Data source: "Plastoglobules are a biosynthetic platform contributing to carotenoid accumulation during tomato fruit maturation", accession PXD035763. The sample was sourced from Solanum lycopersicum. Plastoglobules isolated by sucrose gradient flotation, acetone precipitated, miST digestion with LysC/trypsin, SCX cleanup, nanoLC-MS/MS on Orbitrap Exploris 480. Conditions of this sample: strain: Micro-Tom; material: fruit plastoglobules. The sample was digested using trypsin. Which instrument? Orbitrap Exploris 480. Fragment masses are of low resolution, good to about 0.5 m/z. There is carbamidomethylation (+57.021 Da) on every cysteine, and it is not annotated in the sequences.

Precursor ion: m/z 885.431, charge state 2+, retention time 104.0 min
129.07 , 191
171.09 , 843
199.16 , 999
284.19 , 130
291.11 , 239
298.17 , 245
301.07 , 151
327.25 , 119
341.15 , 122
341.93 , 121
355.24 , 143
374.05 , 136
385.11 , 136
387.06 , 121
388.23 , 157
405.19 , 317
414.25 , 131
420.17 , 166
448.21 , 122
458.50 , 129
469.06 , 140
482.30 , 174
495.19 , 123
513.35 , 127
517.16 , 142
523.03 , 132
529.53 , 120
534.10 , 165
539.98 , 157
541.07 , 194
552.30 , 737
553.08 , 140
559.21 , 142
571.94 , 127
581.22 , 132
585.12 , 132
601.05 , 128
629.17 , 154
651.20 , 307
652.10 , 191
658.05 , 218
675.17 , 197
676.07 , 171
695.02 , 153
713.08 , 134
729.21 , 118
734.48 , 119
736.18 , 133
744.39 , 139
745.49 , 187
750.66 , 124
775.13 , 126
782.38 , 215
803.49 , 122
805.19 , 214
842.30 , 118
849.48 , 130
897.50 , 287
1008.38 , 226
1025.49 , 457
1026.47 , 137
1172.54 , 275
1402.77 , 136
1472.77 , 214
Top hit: VVVADNFQDMVFNSGK
Reliability: 0.99
Matched intensity: 48%; Bonds covered: 10 of 15; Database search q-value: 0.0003; Order not shown by the fragments: A4-N6, S14-K16
Labelled peaks:
- y1-H2O, 129.07
- a2, 171.09
- b2, 199.16
- y3, 291.11
- b3, 298.17
- y4-NH3, 388.23
- y4, 405.19
- y9^2, 513.35
- y5, 552.30
- b6-NH3, 581.22
- y6, 651.20
- b7, 745.49
- y7, 782.38
- y8, 897.50
- y9, 1025.49
- y9+i, 1026.47
- y10, 1172.54
- y13, 1472.77